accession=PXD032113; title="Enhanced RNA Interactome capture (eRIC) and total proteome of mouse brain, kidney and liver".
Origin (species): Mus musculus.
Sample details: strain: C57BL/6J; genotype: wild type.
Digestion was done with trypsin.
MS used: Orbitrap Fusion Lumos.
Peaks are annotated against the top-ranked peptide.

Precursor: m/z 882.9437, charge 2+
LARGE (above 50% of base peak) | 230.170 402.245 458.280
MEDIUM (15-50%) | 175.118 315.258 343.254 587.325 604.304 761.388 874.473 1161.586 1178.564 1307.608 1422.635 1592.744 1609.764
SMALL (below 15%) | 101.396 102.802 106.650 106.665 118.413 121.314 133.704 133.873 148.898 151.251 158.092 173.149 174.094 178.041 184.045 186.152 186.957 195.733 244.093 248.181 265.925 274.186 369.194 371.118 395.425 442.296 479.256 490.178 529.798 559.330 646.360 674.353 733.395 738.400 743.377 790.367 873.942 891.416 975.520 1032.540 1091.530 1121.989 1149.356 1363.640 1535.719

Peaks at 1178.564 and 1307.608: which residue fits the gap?
It works out to 129.044, which fits glutamate (E) (residue mass 129.043).

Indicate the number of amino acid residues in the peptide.
It has 14 residues.

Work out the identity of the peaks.
y1 +R 175.118
y2 +V 274.186
y3 +Q 402.245
y5 +SD 604.304
y7 +GE 790.367
y8 +T 891.416
y10 +SL 1091.530
y11 +S 1178.564
y12 +E 1307.608
y13 +D 1422.635
b1 +[TMT6plex]-I 343.254
b2 +D 458.280
b3 +E 587.325
b4 +S 674.353
b5 +S 761.388
b6 +L 874.473
b7 +T 975.520
b8 +G 1032.540
b9 +E 1161.586
b11 +SD 1363.640
y1-17 158.092
b5-18 743.377
a1 315.258
a3 559.330
a4 646.360
a5 733.395
precursor-18^2+ 873.942
internal DQ 244.093
intact tag 230.170

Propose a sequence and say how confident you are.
{"[TMT6plex]-IDESSLTGESDQVR": 0.99}

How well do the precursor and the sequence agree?
Referenced to the computed m/z of 882.9443, the error is -0.7 ppm.

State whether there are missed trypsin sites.
The peptide contains none.

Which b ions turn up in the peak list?
b1, b2, b3, b4, b5, b6, b7, b8, b9 and b11.